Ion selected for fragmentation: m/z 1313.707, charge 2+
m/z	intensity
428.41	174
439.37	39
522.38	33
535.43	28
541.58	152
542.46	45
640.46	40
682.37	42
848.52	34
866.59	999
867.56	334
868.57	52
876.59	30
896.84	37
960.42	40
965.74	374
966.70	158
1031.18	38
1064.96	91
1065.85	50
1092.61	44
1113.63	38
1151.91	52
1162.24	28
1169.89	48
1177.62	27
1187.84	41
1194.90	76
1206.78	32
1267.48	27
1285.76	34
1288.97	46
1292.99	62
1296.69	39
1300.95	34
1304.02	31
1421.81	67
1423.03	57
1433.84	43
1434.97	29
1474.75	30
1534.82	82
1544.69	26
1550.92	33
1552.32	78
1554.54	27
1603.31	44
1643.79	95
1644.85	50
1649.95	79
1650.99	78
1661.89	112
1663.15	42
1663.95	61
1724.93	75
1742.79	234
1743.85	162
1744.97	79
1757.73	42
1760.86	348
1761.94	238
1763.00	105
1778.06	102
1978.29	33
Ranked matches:
1. SEATLFSLQDLIDEVVPEVLPAIK, 0.99
Molecular formula: C120H196N26O39 | Theoretical neutral mass: 2625.4153 Da | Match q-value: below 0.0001 | Precursor neutral mass: 2625.399 Da
Labelled peaks:
- y4, 428.41
- y5, 541.58
- y6, 640.46
- y8, 866.59
- y9, 965.74
- y10, 1064.96
- y13, 1421.81
- y14, 1534.82
- y15, 1649.95
- y16, 1778.06
- y18, 1978.29
- b10, 1092.61
- b13, 1433.84
- b15, 1661.89
- b16, 1760.86
- y8-H2O, 848.52
- b9-NH3, 960.42
- b11-H2O, 1187.84
- b14-H2O, 1544.69
- b15-H2O, 1643.79
- b16-H2O, 1742.79
- a11, 1177.62
- y5 13C, 542.46
- y8 13C, 867.56
- y9 13C, 966.70
- y10 13C, 1065.85
- b13 13C, 1434.97
- y15 13C, 1650.99
- b16-H2O 13C, 1743.85
- b16 13C, 1761.94

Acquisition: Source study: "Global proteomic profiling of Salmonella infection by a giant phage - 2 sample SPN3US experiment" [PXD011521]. Proteolytic enzyme: trypsin. Run on LTQ Orbitrap Velos. Fragments were measured at unit resolution, so match them within 0.5 m/z.